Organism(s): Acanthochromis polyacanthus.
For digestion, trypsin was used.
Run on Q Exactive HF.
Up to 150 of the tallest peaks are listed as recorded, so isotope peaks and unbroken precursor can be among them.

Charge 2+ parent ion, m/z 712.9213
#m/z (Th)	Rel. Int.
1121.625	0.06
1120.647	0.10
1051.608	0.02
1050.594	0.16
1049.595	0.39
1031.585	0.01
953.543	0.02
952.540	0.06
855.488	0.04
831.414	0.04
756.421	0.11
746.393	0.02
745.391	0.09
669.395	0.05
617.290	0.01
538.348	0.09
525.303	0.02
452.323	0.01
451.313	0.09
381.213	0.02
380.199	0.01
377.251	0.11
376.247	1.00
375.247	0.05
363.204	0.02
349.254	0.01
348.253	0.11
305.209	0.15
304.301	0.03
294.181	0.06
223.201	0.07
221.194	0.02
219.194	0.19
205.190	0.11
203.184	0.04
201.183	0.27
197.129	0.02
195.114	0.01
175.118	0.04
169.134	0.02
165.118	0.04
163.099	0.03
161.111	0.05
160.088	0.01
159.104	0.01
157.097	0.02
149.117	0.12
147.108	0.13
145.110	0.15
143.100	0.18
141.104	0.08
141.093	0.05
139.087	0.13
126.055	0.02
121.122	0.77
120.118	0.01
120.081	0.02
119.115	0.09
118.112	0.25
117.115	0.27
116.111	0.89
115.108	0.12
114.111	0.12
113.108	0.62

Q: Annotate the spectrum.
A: 113.108 reporter, 114.111 reporter, 115.108 reporter, 116.111 reporter, 117.115 reporter, 118.112 reporter, 119.115 reporter, 120.118 reporter, 121.122 reporter, 169.134 int PV-CO, 195.114 int PP, 197.129 int PV, 294.181 int PPV, 305.209 whole tag, 348.253 a(1), 349.254 a(1) iso1, 376.247 b(1), 377.251 b(1) iso1, 381.213 int PPVS, 451.313 y(1), 525.303 y(7)++, 538.348 y(2), 669.395 y(3), 756.421 y(4), 855.488 y(5), 952.540 y(6), 953.543 y(6) iso1, 1031.585 y(7)-H2O, 1049.595 y(7), 1050.594 y(7) iso1

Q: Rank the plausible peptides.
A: [+304.2054]-APPVSMSK[+304.2054], probability 0.99

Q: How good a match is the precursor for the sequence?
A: The deviation from the calculated m/z of 712.9232 is -2.7 ppm.

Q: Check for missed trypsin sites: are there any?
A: Zero missed sites.

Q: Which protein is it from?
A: Si:dkey-276j7.1 (A0A3Q1EX64), residues 187 to 194 (not unique: other genes encoding it, 1).

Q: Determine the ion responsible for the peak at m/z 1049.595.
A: mz=1049.595; ion=y(7); description=the last 7 residues (PPVSMSK), charge 1+